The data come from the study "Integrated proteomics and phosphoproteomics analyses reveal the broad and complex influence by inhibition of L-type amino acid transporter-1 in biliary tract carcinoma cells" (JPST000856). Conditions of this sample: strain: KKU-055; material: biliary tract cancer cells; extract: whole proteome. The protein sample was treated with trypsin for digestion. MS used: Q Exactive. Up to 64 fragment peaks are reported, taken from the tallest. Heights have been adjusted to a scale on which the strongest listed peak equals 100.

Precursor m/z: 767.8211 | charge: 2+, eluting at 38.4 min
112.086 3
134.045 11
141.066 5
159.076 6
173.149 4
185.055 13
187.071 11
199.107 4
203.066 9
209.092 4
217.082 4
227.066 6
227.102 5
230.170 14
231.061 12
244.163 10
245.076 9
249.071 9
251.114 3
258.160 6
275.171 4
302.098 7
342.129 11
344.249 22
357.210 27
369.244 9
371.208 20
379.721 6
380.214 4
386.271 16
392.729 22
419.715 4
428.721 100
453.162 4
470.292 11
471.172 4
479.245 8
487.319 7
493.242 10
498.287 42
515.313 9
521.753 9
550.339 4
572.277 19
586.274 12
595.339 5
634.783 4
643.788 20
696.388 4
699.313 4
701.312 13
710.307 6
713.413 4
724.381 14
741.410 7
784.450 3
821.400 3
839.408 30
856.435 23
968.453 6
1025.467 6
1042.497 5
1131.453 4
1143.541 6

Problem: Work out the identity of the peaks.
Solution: 112.086 immonium R-NH3 | 134.045 y1 | 159.076 int(EG-CO) | 187.071 int(EG) | 199.107 int(EP-CO) | 209.092 int(EP-H2O) | 217.082 int(ED-CO) | 227.066 int(ED-H2O) | 227.102 int(EP) | 230.170 tag ion | 231.061 y2-H2O | 245.076 int(ED) | 249.071 y2 | 302.098 int(DEG) | 342.129 int(PED) | 386.271 b1 | 419.715 b5-H2O++ | 428.721 b5++ | 471.172 int(EPED) | 487.319 a2 | 493.242 b6++ | 498.287 b2-NH3 | 515.313 b2 | 521.753 b7++ | 586.274 b8++ | 595.339 b3-NH3 | 634.783 b9-H2O++ | 643.788 b9++ | 713.413 a4 | 724.381 b4-NH3 | 741.410 b4 | 839.408 b5-NH3 | 856.435 b5 | 968.453 b6-NH3 | 1025.467 b7-NH3 | 1042.497 b7

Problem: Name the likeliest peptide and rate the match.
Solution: {"[TMT6plex]-REPEDEGEDDD": "confident"}

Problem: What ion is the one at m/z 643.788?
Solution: The peak at m/z 643.788 is assigned to b9++, which represents the first 9 residues (REPEDEGED), charge 2+.

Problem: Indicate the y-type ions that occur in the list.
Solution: y1 and y2.